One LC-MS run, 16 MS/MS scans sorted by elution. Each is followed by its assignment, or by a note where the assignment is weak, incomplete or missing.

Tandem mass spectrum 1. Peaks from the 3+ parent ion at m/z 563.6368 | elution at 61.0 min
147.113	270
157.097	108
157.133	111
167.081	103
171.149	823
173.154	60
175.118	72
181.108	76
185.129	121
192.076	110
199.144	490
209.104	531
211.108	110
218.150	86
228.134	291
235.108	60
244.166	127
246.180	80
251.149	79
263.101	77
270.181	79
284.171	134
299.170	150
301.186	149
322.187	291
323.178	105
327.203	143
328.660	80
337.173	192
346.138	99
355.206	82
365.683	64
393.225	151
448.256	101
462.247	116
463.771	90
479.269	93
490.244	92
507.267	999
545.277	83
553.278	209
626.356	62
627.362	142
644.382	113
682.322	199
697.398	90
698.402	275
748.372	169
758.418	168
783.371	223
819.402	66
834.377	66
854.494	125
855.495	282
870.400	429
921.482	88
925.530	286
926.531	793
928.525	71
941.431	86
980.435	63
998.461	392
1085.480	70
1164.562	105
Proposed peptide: VQALLDQYNSQK[Carbamidomethyl]PK (0.35)
Matched peaks:
147.11	y1+
211.11	b2-NH3+
228.13	b2+
244.17	y2+
299.17	b3+
626.36	y5-H2O+
644.38	y5+
758.42	y6+
921.48	y7+
1164.56	y9+

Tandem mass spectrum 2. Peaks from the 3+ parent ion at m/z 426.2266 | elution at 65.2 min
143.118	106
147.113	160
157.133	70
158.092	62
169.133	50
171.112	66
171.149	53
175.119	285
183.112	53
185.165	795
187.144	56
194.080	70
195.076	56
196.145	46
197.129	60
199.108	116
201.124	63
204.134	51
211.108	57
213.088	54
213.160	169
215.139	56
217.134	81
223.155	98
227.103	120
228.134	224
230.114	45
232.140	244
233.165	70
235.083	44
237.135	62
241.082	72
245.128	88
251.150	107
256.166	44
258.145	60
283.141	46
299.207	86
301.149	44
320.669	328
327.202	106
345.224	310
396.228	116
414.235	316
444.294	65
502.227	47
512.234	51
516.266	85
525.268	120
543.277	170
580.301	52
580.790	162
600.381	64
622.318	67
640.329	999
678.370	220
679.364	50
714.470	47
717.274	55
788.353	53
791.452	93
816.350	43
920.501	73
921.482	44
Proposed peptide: VQEEID[Dehydrated]HVIGR (0.85)
Matched peaks:
158.09	y1-NH3+
175.12	y1+
211.11	b2-NH3+
228.13	b2+
232.14	y2+
345.22	y3+
396.23	y7++
444.29	y4+
516.27	y9-H2O++
525.27	y9++
580.30	y10-H2O++
580.79	y10-NH3++
678.37	y6+
791.45	y7+
816.35	b7-NH3+
920.50	y8+

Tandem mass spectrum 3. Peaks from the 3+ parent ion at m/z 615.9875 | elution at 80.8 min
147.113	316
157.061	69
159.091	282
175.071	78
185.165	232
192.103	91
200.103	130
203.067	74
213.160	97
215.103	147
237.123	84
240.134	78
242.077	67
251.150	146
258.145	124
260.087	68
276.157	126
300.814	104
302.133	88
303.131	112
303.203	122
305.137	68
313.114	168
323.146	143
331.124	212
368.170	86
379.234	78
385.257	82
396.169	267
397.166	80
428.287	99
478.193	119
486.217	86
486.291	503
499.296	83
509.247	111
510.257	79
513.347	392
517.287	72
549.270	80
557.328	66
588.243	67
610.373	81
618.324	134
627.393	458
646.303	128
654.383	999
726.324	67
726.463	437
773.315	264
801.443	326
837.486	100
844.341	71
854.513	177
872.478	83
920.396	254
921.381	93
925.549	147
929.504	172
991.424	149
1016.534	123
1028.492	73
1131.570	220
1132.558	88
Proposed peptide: GQHYTDAFAQVNPLRK isolated at M+1 (0.99)
Matched peaks:
147.11	y1+
305.14	b3-H2O+
323.15	b3+
486.22	b4+
513.35	y4+
610.37	y5-NH3+
627.39	y5+
726.46	y6+
773.32	b7+
837.49	y7-NH3+
854.51	y7+
920.40	b8+
925.55	y8+
991.42	b9+

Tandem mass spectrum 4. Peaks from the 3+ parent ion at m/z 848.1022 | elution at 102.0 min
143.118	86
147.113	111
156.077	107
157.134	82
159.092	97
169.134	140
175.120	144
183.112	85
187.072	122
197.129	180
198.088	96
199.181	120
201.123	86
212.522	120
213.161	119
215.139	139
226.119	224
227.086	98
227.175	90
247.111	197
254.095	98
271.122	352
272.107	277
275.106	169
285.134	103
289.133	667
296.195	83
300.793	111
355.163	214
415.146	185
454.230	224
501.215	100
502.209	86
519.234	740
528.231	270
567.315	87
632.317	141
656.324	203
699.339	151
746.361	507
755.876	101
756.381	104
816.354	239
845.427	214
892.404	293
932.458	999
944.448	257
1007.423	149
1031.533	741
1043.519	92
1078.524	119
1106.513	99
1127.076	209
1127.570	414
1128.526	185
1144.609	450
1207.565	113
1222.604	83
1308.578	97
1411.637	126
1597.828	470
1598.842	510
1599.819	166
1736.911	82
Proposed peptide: KC[Carbamidomethyl]PDSDLKPQEVLVSVNIPC[Carbamidomethyl]SR isolated at M+1 (0.99)
Matched peaks:
175.12	y1+
213.16	internal-VL
226.12	internal-PQ
271.12	b2-H2O+
272.11	b2-NH3+
289.13	b2+
355.16	internal-PQE
415.15	internal-PDSD
454.23	internal-PQEV
501.22	b4+
502.21	y4-NH3+
519.23	y4+
528.23	internal-PDSDL
567.32	internal-PQEVL
632.32	y5+
656.32	internal-PDSDLK
699.34	b12++
746.36	y6+
755.88	b13++
756.38	b13++ isotope
816.35	b7+
845.43	y7+
932.46	y8+
944.45	b8+
1031.53	y9+
1127.08	y20++
1127.57	y10-NH3+
1144.61	y10+
1597.83	y14+
1598.84	y14+ isotope

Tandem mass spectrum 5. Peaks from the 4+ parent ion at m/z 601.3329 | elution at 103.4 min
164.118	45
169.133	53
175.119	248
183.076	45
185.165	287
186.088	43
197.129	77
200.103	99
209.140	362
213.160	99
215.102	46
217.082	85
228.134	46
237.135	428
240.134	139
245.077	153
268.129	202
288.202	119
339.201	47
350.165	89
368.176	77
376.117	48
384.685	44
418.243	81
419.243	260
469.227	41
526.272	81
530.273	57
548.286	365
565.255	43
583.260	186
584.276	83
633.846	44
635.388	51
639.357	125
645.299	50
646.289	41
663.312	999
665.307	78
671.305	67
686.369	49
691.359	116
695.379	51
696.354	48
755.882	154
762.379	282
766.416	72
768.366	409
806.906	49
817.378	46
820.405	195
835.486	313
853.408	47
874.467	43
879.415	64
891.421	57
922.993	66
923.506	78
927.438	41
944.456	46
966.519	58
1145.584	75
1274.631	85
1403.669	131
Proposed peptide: LVAQGSPPLKEWQSLAGPHGSKL isolated at M+2 (0.75)
Matched peaks:
185.17	a2+
213.16	b2+
695.38	y7+
696.35	y13-H2O++
766.42	y8+
874.47	y16++
922.99	y17++
966.52	y10+

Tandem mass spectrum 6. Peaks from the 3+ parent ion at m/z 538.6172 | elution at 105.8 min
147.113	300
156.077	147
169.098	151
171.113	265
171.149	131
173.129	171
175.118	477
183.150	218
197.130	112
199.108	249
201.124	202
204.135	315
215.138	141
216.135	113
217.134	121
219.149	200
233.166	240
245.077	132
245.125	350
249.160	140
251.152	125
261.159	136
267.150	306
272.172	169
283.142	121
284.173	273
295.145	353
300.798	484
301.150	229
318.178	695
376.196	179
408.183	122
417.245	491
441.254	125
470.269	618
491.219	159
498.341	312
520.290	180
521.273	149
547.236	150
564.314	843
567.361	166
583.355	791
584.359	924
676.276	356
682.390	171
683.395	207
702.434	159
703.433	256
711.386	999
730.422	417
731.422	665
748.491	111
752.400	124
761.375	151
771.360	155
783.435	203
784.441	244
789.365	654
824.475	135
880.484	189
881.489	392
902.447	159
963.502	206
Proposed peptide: SKESDELIFFVNGK isolated at M+1 (0.90)
Matched peaks:
147.11	y1+
199.11	b2-NH3+
204.14	y2+
216.14	b2+
301.15	y3-NH3+
318.18	y3+
417.25	y4+
547.24	b5+
564.31	y5+
676.28	b6+
711.39	y6+
771.36	b7-H2O+
789.37	b7+
824.48	y7+
902.45	b8+

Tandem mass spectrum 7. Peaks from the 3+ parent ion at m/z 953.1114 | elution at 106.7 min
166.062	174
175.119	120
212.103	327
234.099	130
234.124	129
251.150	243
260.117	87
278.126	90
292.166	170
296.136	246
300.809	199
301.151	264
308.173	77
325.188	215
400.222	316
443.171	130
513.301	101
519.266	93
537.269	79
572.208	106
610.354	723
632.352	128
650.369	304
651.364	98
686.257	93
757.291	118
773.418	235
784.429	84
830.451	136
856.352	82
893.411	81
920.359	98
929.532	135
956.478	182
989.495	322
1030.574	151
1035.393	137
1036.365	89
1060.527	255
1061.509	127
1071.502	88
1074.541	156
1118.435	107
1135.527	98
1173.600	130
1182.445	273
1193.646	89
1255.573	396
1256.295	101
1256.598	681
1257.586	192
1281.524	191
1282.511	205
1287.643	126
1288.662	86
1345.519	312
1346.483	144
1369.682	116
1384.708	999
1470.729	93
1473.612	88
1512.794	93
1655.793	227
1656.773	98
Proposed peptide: GTHM[Oxidation]ENAYDFYKPNLASEYPLVD[Dehydrated]GK (0.85)
Matched peaks:
212.10	internal-PN
278.13	b3-H2O+
292.17	internal-YK
296.14	b3+
301.15	y3+
325.19	internal-PNL
400.22	y4+
443.17	b4+
513.30	y5+
572.21	b5+
610.35	y6+
686.26	b6+
757.29	b7+
773.42	y7+
856.35	b8-CH4SO+
920.36	b8+
989.50	y9+
1035.39	b9+
1060.53	y10+
1173.60	y11+
1182.45	b10+
1287.64	y12+
1345.52	b11+
1384.71	y13+
1473.61	b12+
1512.79	y14+

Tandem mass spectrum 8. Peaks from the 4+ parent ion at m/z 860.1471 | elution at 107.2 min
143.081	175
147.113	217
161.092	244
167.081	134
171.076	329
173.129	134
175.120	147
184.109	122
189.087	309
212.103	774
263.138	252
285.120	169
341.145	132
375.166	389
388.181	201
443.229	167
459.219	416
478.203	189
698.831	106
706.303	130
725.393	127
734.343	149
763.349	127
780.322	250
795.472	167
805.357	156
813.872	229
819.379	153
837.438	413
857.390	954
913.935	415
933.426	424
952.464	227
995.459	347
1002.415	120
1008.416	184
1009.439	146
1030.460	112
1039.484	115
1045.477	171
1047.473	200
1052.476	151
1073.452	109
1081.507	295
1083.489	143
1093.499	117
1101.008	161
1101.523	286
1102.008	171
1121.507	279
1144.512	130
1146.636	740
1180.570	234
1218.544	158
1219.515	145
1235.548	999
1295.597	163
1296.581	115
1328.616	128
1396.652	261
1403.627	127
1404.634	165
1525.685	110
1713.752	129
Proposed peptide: STNPQDHPMINPNYLSTETDVEDFRQC[Carbamidomethyl]VK isolated at M+2 (0.99)
Matched peaks:
147.11	y1+
161.09	a2+
171.08	b2-H2O+
184.11	internal-NP-CO
189.09	b2+
212.10	internal-NP
285.12	b3-H2O+
341.15	internal-PQD
375.17	internal-PNY
478.20	internal-PQDH
698.83	y11++
734.34	y18+++
763.35	y12++
780.32	b7+
805.36	b14++
813.87	y13++
837.44	y6+
857.39	y14++
913.94	y15++
952.46	y7+
995.46	y16++
1008.42	b9+
1052.48	y17++
1081.51	y8+
1093.50	a10+
1101.01	y18++
1121.51	b10+
1180.57	y9+
1235.55	b11+
1295.60	y10+
1328.62	y22++
1396.65	y11+
1525.69	y12+
1713.75	y14+

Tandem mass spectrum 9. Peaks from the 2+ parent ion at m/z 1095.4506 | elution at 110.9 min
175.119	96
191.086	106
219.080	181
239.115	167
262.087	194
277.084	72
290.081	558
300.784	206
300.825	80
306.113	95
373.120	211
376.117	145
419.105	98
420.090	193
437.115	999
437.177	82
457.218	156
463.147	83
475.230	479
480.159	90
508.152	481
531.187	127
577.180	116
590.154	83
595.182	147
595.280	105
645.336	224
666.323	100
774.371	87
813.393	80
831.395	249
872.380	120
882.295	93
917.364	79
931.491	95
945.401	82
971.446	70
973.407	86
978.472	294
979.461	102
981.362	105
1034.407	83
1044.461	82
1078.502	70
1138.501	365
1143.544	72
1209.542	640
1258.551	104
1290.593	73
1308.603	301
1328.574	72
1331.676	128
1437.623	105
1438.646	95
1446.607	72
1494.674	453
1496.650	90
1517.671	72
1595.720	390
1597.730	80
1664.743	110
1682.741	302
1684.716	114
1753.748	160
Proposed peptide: C[Carbamidomethyl]EM[Oxidation]ASTGEVAC[Carbamidomethyl]FGEGIHTAF (0.99)
Matched peaks:
191.09	internal-M[Oxidation]A-CO
219.08	internal-M[Oxidation]A
239.12	internal-HT
262.09	a2+
277.08	internal-EM[Oxidation]
290.08	b2+
306.11	internal-M[Oxidation]AS
373.12	b3-CH4SO+
419.11	b3-H2O+
437.12	b3+
457.22	y4-H2O+
475.23	y4+
480.16	a4+
508.15	b4+
531.19	b5-CH4SO+
577.18	b5-H2O+
595.18	b5+
645.34	y6+
774.37	y7+
813.39	y8-H2O+
831.40	y8+
882.30	b8+
917.36	b9-CH4SO+
978.47	y9+
981.36	b9+
1034.41	b10-H2O+
1138.50	y10+
1209.54	y11+
1290.59	y12-H2O+
1308.60	y12+
1437.62	y13+
1494.67	y14+
1595.72	y15+
1664.74	y16-H2O+
1682.74	y16+

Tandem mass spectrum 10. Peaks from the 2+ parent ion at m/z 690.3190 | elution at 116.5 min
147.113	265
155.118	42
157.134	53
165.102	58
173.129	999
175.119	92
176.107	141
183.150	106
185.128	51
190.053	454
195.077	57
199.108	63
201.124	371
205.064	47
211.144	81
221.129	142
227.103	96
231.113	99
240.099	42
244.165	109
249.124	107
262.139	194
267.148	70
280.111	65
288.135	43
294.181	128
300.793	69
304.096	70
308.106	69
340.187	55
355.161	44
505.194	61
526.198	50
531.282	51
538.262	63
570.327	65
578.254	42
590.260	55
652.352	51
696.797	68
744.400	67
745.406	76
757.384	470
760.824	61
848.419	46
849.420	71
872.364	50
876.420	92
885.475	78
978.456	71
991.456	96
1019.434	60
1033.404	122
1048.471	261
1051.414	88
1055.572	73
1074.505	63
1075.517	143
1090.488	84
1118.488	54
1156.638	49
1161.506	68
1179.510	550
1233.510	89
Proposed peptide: TVMGDFAQFVDK and a sodium ion in place of a proton (+21.982 Da), position not fixed by the fragments (0.90)
Matched peaks:
147.11	y1+
173.13	a2+
201.12	b2+
262.14	y2+
288.14	internal-VMG
526.20	b5+
590.26	y10++
872.36	b8+
991.46	y8+
1019.43	b9+
1048.47	y9+
1118.49	b10+
1161.51	y10-H2O+
1179.51	y10+
1233.51	b11+

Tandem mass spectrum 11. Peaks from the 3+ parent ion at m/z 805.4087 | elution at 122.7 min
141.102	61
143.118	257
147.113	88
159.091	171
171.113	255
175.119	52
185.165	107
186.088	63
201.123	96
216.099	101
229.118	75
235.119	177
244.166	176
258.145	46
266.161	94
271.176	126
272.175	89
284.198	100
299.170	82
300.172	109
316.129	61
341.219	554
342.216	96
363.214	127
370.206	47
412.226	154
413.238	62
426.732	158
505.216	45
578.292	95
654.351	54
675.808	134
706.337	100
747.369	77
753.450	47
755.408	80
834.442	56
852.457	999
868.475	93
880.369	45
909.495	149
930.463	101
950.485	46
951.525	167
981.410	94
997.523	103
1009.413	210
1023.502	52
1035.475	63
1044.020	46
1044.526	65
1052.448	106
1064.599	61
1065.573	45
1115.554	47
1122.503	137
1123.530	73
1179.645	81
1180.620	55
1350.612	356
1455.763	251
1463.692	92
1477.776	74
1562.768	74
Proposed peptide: AGGLATTGNEDILDIVPTEIHQK with a sodium ion in place of a proton (+21.982 Da); the site is not settled (0.90)
Matched peaks:
147.11	y1+
186.09	b3+
258.15	y2-NH3+
271.18	a4+
299.17	b4+
370.21	b5+
412.23	y3+
426.73	y7++
578.29	internal-PTEIH
654.35	y5+
755.41	y6+
834.44	y7-H2O+
852.46	y7+
951.53	y8+
1009.41	b11+
1064.60	y9+
1122.50	b12+
1179.65	y10+
1350.61	b14+
1463.69	b15+
1562.77	b16+

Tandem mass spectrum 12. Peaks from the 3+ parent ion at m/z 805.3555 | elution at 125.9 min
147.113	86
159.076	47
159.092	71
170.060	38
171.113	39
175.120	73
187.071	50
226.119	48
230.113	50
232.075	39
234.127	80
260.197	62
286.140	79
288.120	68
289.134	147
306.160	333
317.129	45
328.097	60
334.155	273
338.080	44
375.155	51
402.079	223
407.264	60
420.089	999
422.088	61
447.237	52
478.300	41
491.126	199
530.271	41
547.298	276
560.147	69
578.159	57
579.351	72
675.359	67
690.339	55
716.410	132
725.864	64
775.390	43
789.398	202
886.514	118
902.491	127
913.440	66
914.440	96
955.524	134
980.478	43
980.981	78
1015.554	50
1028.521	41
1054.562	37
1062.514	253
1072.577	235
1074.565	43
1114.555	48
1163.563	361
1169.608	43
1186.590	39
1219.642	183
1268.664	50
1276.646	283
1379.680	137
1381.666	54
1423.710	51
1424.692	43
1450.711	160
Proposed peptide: C[Pyro-carbamidomethyl]EM[Oxidation]ASTGEVAC[Carbamidomethyl]FGEGIHTAFLK (0.75)
Matched peaks:
147.11	y1+
159.08	internal-AS
171.11	internal-VA
187.07	internal-GE
232.08	internal-AC[Carbamidomethyl]
260.20	y2+
286.14	internal-GEV
288.12	internal-TGE
402.08	b3-H2O+
407.26	y3+
420.09	b3+
478.30	y4+
491.13	b4+
560.15	b5-H2O+
578.16	b5+
579.35	y5+
690.34	y12++
716.41	y6+
725.86	y13++
775.39	y14++
886.51	y8+
1015.55	y9+
1054.56	y10-H2O+
1072.58	y10+
1219.64	y11+
1379.68	y12+
1450.71	y13+

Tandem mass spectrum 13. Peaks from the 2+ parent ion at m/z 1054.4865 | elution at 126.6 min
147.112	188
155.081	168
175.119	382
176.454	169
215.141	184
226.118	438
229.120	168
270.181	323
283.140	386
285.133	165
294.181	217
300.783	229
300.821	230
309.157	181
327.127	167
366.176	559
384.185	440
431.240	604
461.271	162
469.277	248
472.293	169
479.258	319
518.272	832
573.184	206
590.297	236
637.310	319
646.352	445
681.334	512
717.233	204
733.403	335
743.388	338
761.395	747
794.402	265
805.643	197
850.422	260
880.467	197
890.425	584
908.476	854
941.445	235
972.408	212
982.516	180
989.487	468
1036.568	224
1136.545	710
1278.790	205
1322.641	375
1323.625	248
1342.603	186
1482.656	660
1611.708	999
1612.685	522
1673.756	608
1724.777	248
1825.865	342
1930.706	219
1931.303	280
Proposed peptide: GPQTIEC[Carbamidomethyl]WFVEDAGGGGLSK (0.99)
Matched peaks:
147.11	y1+
155.08	b2+
283.14	b3+
366.18	b4-H2O+
384.19	b4+
461.27	y5+
479.26	b5-H2O+
646.35	y8+
890.43	y10+
972.41	b8+
989.49	y11+
1136.55	y12+
1322.64	y13+
1482.66	y14+
1611.71	y15+
1724.78	y16+
1825.87	y17+

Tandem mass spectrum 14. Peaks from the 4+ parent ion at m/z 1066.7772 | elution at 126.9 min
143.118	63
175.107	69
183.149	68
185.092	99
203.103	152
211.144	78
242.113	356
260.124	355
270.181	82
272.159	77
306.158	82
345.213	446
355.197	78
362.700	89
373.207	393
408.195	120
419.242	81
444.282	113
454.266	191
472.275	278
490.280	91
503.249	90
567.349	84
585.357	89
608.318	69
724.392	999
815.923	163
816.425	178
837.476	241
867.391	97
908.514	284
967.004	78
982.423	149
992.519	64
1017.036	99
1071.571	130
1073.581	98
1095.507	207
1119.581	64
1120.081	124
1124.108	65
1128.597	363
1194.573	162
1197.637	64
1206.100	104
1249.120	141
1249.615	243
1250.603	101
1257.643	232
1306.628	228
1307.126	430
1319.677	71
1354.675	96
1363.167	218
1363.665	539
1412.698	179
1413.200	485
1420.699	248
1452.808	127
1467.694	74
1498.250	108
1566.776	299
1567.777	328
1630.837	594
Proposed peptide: M[Oxidation]FILDKVEGDTC[Carbamidomethyl]SLN[Deamidated]EFTITGSTYAPIGEVQKDDKPVK isolated at M+1 (0.35); M[Oxidation]FILDKVEGDTC[Carbamidomethyl]SLNEFTITGSTYAPIGEVQKDDKPVK isolated at M+2 (0.25)
Matched peaks, taking the likeliest candidate:
408.20	b3+
992.52	b8+
1017.04	y19++
1073.58	y20++
1124.11	y21++
1197.64	y22++
1319.68	y24++
1452.81	y13+

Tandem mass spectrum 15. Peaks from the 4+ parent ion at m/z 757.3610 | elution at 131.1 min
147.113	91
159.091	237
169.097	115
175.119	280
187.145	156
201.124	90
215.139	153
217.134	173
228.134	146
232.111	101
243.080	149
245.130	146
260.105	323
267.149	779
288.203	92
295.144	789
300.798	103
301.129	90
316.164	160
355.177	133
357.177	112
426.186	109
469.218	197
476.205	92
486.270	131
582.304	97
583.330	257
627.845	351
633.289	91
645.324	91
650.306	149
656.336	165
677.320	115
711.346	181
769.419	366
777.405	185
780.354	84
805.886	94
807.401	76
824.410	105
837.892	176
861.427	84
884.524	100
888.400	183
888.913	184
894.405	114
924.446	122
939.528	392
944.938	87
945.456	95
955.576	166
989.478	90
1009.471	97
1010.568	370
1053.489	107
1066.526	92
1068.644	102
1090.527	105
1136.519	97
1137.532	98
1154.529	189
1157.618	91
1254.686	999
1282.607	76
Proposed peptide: FFMPAWNLEITGTYAQTEM[Oxidation]GHGTHLR isolated at M+2 (0.98)
Matched peaks:
159.09	Imm-W
175.12	y1+
267.15	a2+
288.20	y2+
295.14	b2+
355.18	internal-PAW
357.18	internal-NLE
426.19	b3+
469.22	internal-PAWN
582.30	internal-PAWNL
583.33	y5+
633.29	y11-NH3++
645.32	y12-CH4SO++
677.32	y12++
711.35	internal-PAWNLE
777.41	y7+
780.35	b6+
805.89	y15-CH4SO++
837.89	y15++
888.40	y16++
894.41	b7+
924.45	y8+
944.94	y17++
989.48	b8-H2O+
1009.47	y18++
1053.49	y9+
1136.52	b9+
1137.53	b9+ isotope
1154.53	y10+
1282.61	y11+

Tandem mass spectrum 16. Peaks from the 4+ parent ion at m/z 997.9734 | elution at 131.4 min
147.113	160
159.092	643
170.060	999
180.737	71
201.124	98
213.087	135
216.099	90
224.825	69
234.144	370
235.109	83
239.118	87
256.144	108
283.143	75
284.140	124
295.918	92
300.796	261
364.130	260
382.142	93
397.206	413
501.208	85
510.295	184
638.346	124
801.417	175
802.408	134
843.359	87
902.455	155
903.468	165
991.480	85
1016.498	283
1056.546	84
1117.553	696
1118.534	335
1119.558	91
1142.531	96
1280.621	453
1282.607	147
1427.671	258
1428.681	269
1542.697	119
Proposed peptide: WPDFNTVVVRPQEQEM[Oxidation]KDDLDFYTNTYQIYSK isolated at M+3 (0.75); WPDFNTVVVRP[Oxidation]QEQEMKDDLDFYTNTYQIYSK isolated at M+3 (0.05)
Matched peaks, taking the likeliest candidate:
147.11	y1+
159.09	Imm-W
201.12	internal-TV
213.09	internal-PD
216.10	internal-NT
234.14	y2+
256.14	a2+
284.14	b2+
397.21	y3+
510.30	y4+
638.35	y5+
801.42	y6+
843.36	b7-NH3+
902.46	y7+
1016.50	y8+
1117.55	y9+
1280.62	y10+
1427.67	y11+
1428.68	y11+ isotope
1542.70	y12+

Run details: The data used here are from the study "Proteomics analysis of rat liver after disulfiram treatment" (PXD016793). Derived from Rattus norvegicus. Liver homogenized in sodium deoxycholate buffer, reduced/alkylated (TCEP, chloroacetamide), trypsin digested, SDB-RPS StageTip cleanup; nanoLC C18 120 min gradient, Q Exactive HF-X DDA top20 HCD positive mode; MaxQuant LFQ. Recorded for this sample: strain: Sprague-Dawley; material: liver; treatment: disulfiram; dose: 100 mg/kg body weight; medium: standard diet; time: 12 weeks. Digestion was done with trypsin. Fragmentation was done with HCD.